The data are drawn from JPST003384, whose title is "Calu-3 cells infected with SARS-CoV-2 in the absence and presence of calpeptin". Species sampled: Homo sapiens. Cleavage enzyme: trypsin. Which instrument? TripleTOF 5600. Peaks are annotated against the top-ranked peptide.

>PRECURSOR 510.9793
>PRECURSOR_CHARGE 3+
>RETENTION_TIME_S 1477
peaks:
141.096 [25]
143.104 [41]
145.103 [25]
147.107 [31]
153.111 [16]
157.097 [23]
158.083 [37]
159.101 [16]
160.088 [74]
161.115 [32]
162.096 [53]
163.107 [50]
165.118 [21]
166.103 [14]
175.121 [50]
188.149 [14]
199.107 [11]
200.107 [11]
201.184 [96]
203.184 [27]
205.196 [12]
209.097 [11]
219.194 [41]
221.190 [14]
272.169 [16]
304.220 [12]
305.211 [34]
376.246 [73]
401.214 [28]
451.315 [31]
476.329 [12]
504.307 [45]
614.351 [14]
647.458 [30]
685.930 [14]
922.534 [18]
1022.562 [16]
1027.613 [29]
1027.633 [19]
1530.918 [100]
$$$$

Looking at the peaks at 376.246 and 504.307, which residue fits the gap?
Gap of 128.061 observed, consistent with residue mass 128.059 for glutamine (Q).

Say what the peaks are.
175.12: y1 +R
401.21: y3 +PE
1027.61: y6 +PPK(itraq8)
376.25: b1 +(itraq8)-A
504.31: b2 +Q
1530.92: parent
305.21: intact tag

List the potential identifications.
(itraq8)-AQPPK(itraq8)PER
Probability correct: 95%
Lower-ranked matches: none in contention

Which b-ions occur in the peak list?
b1 and b2.

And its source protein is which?
NHS-like protein 3 (NHSL3, Q9P206), residues 549 to 556.